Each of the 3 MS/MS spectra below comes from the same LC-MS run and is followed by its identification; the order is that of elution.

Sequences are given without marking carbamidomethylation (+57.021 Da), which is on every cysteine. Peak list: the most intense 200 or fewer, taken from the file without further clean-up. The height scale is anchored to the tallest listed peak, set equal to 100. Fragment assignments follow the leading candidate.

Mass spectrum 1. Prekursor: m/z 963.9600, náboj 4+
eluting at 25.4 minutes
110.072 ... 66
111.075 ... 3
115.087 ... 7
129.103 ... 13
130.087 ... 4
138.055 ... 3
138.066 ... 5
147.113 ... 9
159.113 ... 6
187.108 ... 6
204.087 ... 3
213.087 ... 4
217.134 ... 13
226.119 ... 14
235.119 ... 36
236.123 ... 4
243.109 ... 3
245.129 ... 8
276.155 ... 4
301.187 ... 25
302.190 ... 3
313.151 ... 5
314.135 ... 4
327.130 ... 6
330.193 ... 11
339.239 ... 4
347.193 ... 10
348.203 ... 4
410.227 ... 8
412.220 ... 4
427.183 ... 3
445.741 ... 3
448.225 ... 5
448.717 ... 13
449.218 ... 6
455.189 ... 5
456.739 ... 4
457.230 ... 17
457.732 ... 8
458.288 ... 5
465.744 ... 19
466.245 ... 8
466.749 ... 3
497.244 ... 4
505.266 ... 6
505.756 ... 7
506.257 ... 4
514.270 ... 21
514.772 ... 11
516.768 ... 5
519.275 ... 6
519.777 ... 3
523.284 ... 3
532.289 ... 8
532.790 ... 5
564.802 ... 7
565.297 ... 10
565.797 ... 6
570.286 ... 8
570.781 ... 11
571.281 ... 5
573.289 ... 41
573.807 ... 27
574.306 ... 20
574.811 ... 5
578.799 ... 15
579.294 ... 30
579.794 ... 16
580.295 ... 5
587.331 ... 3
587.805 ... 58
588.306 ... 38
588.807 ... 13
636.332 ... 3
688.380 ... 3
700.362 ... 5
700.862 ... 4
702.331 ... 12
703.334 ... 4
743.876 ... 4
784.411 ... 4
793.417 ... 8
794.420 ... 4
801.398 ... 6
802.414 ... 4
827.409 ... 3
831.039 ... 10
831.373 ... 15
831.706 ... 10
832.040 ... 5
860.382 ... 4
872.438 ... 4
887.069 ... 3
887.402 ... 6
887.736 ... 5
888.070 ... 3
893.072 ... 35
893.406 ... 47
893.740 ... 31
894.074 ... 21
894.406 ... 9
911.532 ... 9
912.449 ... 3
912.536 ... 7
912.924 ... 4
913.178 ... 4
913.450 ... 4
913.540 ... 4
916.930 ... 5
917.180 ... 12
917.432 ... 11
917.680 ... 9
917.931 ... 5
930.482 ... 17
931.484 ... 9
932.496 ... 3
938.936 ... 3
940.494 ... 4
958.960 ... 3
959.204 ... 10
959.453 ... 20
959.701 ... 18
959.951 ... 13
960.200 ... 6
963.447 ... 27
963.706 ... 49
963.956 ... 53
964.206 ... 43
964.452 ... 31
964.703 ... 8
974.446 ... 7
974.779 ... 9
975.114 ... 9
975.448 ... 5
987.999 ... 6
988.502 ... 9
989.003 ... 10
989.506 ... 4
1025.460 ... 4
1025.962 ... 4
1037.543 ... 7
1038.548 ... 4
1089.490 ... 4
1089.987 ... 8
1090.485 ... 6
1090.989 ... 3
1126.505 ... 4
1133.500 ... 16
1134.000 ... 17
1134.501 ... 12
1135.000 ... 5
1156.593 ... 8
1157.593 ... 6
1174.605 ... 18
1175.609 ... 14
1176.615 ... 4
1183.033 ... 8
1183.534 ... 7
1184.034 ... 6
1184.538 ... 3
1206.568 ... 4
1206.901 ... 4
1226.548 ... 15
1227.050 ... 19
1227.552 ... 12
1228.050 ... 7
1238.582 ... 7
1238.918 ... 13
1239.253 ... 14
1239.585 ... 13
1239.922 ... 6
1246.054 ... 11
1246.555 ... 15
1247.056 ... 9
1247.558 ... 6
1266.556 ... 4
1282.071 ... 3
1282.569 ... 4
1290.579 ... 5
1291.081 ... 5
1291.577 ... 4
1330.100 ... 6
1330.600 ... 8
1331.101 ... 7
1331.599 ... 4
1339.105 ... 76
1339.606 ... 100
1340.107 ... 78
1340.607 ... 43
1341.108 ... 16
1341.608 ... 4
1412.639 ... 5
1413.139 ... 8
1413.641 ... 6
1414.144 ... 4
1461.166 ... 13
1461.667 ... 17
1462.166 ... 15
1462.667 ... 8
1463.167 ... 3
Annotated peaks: 110.072 is H immonium, 111.075 is H immonium isotope, 235.119 is b2, 236.123 is b2 isotope, 313.151 is internal-PQS, 327.130 is internal-PDN, 330.193 is b3-H2O, 339.239 is internal-PLK, 348.203 is b3, 412.220 is internal-PQSV, 455.189 is internal-PDNQ, 456.739 is b8-H2O^2, 457.230 is b8-NH3^2, 457.732 is b8-NH3^2 isotope, 458.288 is b4-H2O, 465.744 is b8^2, 466.245 is b8^2 isotope, 466.749 is b8^2 2nd isotope, 505.266 is b9-H2O^2, 505.756 is b9-NH3^2, 506.257 is b9-NH3^2 isotope, 514.270 is b9^2, 514.772 is b9^2 isotope, 578.799 is b10-H2O^2, 579.294 is b10-NH3^2, 579.794 is b10-NH3^2 isotope, 580.295 is b10-NH3^2 2nd isotope, 587.805 is b10^2, 588.306 is b10^2 isotope, 588.807 is b10^2 2nd isotope, 636.332 is b11^2, 688.380 is b6, 700.362 is b12^2, 700.862 is b12^2 isotope, 743.876 is b13^2, 784.411 is b7-H2O, 793.417 is b14^2, 802.414 is b7, 913.450 is b8-NH3, 930.482 is b8, 931.484 is b8 isotope, 959.701 is p-NH3^4, 959.951 is p-NH3^4 isotope, 960.200 is p-NH3^4 2nd isotope, 1156.593 is b10-H2O, 1157.593 is b10-H2O isotope, 1174.605 is b10, 1175.609 is b10 isotope, 1176.615 is b10 2nd isotope
Rank 1: HPLKPDNQPFPQSVSESCPGKFKSGFPQVSMFFT
Confidence in the match: 90%

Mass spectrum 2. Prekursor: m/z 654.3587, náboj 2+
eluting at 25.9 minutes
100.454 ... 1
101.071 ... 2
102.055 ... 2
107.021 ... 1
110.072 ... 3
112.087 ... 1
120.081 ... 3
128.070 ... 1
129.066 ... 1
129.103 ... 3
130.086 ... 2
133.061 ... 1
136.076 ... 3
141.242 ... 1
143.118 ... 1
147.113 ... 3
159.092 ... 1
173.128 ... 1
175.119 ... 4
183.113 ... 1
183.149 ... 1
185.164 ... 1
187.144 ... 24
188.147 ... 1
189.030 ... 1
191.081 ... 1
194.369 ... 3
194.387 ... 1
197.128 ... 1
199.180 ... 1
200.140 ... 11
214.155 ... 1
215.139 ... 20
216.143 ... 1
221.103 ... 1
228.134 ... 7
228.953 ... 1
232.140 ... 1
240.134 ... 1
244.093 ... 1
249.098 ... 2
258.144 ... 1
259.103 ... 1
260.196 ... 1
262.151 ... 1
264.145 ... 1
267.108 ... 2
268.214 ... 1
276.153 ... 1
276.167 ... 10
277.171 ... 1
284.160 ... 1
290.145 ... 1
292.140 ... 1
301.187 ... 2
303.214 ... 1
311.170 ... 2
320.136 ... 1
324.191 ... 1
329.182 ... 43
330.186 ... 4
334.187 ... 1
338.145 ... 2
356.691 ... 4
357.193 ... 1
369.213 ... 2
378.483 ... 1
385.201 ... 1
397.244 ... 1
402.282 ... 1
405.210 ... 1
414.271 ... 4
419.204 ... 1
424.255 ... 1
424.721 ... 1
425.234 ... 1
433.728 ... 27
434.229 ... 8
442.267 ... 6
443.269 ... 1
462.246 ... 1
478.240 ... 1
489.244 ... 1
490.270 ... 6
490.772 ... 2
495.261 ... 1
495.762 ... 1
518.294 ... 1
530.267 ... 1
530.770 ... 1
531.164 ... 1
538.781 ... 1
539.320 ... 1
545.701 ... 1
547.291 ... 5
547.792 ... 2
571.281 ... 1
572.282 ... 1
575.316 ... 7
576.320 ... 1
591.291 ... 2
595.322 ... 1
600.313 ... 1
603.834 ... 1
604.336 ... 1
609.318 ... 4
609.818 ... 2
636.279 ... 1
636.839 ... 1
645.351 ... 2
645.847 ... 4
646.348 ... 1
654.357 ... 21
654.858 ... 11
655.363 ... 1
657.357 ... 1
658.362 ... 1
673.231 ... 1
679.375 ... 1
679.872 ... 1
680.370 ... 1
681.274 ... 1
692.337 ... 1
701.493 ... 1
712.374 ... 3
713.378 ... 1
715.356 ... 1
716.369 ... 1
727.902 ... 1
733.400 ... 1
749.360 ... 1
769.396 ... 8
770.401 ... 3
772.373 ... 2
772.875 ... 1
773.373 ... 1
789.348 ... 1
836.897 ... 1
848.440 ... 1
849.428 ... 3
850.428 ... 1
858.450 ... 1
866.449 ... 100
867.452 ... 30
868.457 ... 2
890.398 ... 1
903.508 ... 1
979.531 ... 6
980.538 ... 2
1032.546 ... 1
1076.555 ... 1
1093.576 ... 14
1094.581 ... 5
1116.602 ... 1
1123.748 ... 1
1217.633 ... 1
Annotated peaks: 102.055 is E immonium, 110.072 is H immonium, 112.087 is R-NH3 immonium, 175.119 is y1, 187.144 is a2, 188.147 is a2 isotope, 197.128 is b2-H2O, 200.140 is internal-LN-CO, 215.139 is b2, 216.143 is b2 isotope, 228.134 is internal-LN, 276.167 is y2, 277.171 is y2 isotope, 292.140 is internal-PGH, 301.187 is a3, 311.170 is b3-H2O, 329.182 is b3, 330.186 is b3 isotope, 356.691 is y6^2, 357.193 is y6^2 isotope, 385.201 is y7^2, 405.210 is y3, 414.271 is a4, 424.255 is b4-H2O, 424.721 is y8-H2O^2, 433.728 is y8^2, 434.229 is y8^2 isotope, 442.267 is b4, 443.269 is b4 isotope, 462.246 is internal-PGHGL, 490.270 is y9^2, 490.772 is y9^2 isotope, 518.294 is y4, 538.781 is y10-NH3^2, 539.320 is b5, 547.291 is y10^2, 547.792 is y10^2 isotope, 575.316 is y5, 576.320 is y5 isotope, 591.291 is internal-PGHGLE, 595.322 is y11-NH3^2, 603.834 is y11^2, 604.336 is y11^2 isotope, 645.351 is p-H2O^2, 645.847 is p-NH3^2, 646.348 is p-NH3^2 isotope, 654.357 is p^2, 654.858 is p^2 isotope, 655.363 is p^2 2nd isotope, 712.374 is y6, 713.378 is y6 isotope, 716.369 is b7-NH3, 733.400 is b7, 769.396 is y7, 770.401 is y7 isotope, 848.440 is y8-H2O, 849.428 is y8-NH3, 850.428 is y8-NH3 isotope, 866.449 is y8, 867.452 is y8 isotope, 868.457 is y8 2nd isotope, 903.508 is b9, 979.531 is y9, 980.538 is y9 isotope, 1032.546 is b10, 1076.555 is y10-NH3, 1093.576 is y10, 1094.581 is y10 isotope
Rank 1: TLNLPGHGLETR
Confidence in the match: 99%

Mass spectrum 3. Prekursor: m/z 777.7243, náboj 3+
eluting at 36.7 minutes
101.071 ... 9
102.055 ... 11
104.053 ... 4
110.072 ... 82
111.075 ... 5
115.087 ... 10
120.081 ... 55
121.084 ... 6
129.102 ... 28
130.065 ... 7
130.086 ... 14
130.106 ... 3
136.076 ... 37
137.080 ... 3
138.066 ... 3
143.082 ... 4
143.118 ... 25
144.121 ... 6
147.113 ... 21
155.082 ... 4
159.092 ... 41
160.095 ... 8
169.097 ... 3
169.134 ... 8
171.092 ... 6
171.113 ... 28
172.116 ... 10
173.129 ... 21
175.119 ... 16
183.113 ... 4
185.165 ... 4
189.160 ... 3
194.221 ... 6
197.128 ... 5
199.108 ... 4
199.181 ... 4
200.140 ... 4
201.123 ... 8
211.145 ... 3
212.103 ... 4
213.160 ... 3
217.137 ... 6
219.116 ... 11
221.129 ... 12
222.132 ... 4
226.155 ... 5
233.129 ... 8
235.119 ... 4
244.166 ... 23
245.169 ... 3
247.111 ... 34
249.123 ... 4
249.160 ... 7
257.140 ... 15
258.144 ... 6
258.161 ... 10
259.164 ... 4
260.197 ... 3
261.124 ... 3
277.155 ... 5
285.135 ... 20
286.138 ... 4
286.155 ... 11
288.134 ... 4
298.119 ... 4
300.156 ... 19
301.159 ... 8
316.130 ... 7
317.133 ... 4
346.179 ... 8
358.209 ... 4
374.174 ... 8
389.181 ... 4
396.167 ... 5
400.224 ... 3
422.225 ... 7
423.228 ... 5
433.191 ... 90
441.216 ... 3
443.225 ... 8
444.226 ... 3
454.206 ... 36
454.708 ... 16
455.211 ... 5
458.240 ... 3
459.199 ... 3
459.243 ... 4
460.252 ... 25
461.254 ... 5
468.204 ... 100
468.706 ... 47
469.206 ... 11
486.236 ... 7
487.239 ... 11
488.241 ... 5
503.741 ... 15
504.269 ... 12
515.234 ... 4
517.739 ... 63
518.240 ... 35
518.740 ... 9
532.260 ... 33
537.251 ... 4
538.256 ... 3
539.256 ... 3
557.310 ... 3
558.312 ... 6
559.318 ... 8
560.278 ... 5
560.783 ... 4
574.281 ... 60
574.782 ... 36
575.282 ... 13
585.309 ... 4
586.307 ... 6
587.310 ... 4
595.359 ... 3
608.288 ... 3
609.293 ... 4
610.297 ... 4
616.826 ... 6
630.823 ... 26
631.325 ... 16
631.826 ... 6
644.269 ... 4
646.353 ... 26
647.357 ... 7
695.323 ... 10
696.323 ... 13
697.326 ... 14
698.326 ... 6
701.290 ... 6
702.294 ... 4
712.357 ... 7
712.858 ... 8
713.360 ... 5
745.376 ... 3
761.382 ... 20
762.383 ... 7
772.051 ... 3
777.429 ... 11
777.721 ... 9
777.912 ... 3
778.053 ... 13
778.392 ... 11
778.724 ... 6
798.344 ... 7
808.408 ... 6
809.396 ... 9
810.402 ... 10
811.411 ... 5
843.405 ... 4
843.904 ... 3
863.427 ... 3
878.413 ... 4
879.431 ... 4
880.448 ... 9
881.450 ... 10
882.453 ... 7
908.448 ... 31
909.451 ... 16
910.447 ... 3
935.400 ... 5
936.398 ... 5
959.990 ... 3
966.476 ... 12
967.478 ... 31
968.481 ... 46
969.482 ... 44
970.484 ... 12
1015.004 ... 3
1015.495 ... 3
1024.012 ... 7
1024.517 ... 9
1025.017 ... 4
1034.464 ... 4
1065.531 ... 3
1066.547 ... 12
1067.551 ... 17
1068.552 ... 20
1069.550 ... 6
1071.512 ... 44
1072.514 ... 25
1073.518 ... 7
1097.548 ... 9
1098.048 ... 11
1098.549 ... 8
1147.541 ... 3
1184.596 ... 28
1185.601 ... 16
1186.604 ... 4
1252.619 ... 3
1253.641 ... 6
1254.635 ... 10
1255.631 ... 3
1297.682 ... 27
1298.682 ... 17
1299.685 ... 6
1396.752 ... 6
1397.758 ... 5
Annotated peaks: 102.055 is E immonium, 110.072 is H immonium, 111.075 is H immonium isotope, 120.081 is F immonium, 121.084 is F immonium isotope, 136.076 is Y immonium, 137.080 is Y immonium isotope, 155.082 is internal-GP, 169.134 is internal-VP-CO, 171.113 is internal-PT-CO, 175.119 is y1, 185.165 is internal-VL-CO, 197.128 is internal-VP, 199.108 is internal-PT, 213.160 is internal-VL, 235.119 is internal-PH, 249.160 is internal-LY-CO, 257.140 is a2, 258.144 is a2 isotope, 277.155 is internal-LY, 285.135 is b2, 286.138 is internal-PTS, 396.167 is b3-H2O, 443.225 is y4-NH3, 444.226 is y4-NH3 isotope, 459.199 is b8-H2O^2, 460.252 is y4, 461.254 is y4 isotope, 468.204 is b8^2, 468.706 is b8^2 isotope, 469.206 is b8^2 2nd isotope, 517.739 is b9^2, 518.240 is b9^2 isotope, 518.740 is b9^2 2nd isotope, 559.318 is y5, 574.281 is b10^2, 574.782 is b10^2 isotope, 575.282 is b10^2 2nd isotope, 630.823 is b11^2, 631.325 is b11^2 isotope, 631.826 is b11^2 2nd isotope, 644.269 is b5, 646.353 is y6, 647.357 is y6 isotope, 701.290 is b6, 702.294 is b6 isotope, 712.357 is b12^2, 712.858 is b12^2 isotope, 713.360 is b12^2 2nd isotope, 761.382 is y7, 762.383 is y7 isotope, 772.051 is p-NH3^3, 777.721 is p^3, 778.053 is p^3 isotope, 778.392 is p^3 2nd isotope, 778.724 is p^3 3rd isotope, 798.344 is b7, 843.405 is b14^2, 843.904 is b14^2 isotope, 908.448 is y8, 909.451 is y8 isotope, 910.447 is y8 2nd isotope, 935.400 is b8, 936.398 is b8 isotope, 1015.004 is y18-H2O^2, 1024.012 is y18^2, 1024.517 is y18^2 isotope, 1025.017 is y18^2 2nd isotope, 1034.464 is b9, 1071.512 is y9, 1072.514 is y9 isotope, 1073.518 is y9 2nd isotope, 1097.548 is y19^2, 1098.048 is y19^2 isotope, 1098.549 is y19^2 2nd isotope, 1184.596 is y10, 1185.601 is y10 isotope, 1186.604 is y10 2nd isotope, 1297.682 is y11, 1298.682 is y11 isotope, 1299.685 is y11 2nd isotope, 1396.752 is y12, 1397.758 is y12 isotope
Rank 1: HFETEGPHVLLYFDSVPTSR
Confidence in the match: 90%

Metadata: The sample originates from Homo sapiens. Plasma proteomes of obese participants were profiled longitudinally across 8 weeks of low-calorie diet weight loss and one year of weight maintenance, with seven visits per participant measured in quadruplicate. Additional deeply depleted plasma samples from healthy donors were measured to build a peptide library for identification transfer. Conditions of this sample: material: blood plasma. Fragmentation technique: HCD.